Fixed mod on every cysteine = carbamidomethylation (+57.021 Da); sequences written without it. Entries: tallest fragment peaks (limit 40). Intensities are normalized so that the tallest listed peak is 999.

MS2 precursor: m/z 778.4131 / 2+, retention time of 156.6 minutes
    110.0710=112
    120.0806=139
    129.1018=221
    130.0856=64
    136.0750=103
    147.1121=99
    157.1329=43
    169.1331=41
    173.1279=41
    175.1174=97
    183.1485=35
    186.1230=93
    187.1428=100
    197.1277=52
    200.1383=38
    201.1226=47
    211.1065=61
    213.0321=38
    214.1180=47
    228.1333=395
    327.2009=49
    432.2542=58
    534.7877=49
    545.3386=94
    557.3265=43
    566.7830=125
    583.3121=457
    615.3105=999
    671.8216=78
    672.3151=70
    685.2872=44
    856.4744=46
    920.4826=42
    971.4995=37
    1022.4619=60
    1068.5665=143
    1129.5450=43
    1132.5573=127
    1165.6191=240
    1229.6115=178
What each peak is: 175.1174 (y1+), 432.2542 (y4+), 545.3386 (y5+), 920.4826 (y8+), 1132.5573 (y10+), 566.7830 (y10++), 1229.6115 (y11+), 615.3105 (y11++), 228.1333 (b2+), 327.2009 (b3+), 1068.5665 (y10-CH4SO+), 534.7877 (y10-CH4SO++), 1165.6191 (y11-CH4SO+), 583.3121 (y11-CH4SO++), 211.1065 (b2-NH3+), 200.1383 (a2+), 169.1331 (int VP-CO), 186.1230 (int NV-CO), 197.1277 (int VP), 214.1180 (int NV), 685.2872 (int PPDM[+15.9949]LD)
Assignment: INVPPDM[+15.9949]LDIVSAR
Assignment confidence: confident
Molecular formula: C67H114N18O22S
Theoretical neutral mass: 1554.8076 Da
Species: Danio rerio

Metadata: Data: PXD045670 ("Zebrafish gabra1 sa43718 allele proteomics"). Origin (species): Danio rerio. The sample: material: whole brain homogenate. The peptides result from digestion with trypsin. The data come from Q Exactive.